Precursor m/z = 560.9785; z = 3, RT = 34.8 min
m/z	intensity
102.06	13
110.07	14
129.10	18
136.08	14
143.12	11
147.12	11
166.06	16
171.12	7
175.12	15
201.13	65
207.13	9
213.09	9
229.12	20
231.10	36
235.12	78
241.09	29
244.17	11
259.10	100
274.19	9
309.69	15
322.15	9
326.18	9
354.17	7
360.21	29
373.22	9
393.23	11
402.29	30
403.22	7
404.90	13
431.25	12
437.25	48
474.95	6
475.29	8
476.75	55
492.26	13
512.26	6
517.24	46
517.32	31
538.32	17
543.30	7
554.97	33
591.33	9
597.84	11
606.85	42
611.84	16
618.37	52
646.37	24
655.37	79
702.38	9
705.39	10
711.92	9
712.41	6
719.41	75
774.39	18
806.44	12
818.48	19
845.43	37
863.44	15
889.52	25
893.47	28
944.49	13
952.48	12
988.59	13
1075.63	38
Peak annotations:
- 259.10: b2
- 655.37: y12++
- 235.12: internal-PH
- 719.41: y6
- 201.13: internal-VT
- 618.37: y5
- 437.25: y12+++
- 606.85: y11++
- 1075.63: y10
- 845.43: b8-H2O
- 231.10: a2
- 554.97: precursor-H2O+++
- 517.32: y4
- 402.29: y3
- 241.09: b2-H2O
- 360.21: y6++
- 889.52: y8
- 646.37: y12-H2O++
- 818.48: y7
- 774.39: b7-H2O
- 538.32: y10++
- 175.12: y1
- 309.69: y5++
- 863.44: b8
- 110.07: immonium H
- 944.49: b9-H2O
- 492.26: internal-PHSVA
- 102.06: a1
- 988.59: y9
- 143.12: internal-VA-CO
- 597.84: y11-H2O++
- 711.92: y13++
- 322.15: internal-PHS
- 373.22: internal-AVTT
- 274.19: y2
- 591.33: internal-PHSVAV
- 702.38: y6-NH3
- 207.13: internal-PH-CO
- 171.12: internal-VA
- 354.17: b3-H2O
- 474.95: y13+++
Assignment: EEIPHSVAVTTDKVR, 0.99
Formula: C72H121N21O25 | Calculated mass: 1679.8842 Da | Mass error: +17.5 ppm | Intensity explained: 76% | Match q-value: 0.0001 | Source protein: GTPase Era (era, A0A2X0PX26) | Location: 209-223 | Precursor neutral mass: 1679.914 Da | Residues whose order the peaks leave open: none
Looks chimeric with: DLSTTEIQSK, 2+, precursor 561.30. Ions: y1 147.12, b2 229.12, y4 475.29, y6 705.39, y7 806.44, y8 893.47

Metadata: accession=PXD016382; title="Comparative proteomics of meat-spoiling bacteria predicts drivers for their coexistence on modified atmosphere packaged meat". Sample conditions: material: bacterial cells; medium: meat simulation medium; time: exponential growth phase. Digested with trypsin. Peptides were fragmented with HCD and the spectra were recorded on Q Exactive HF-X.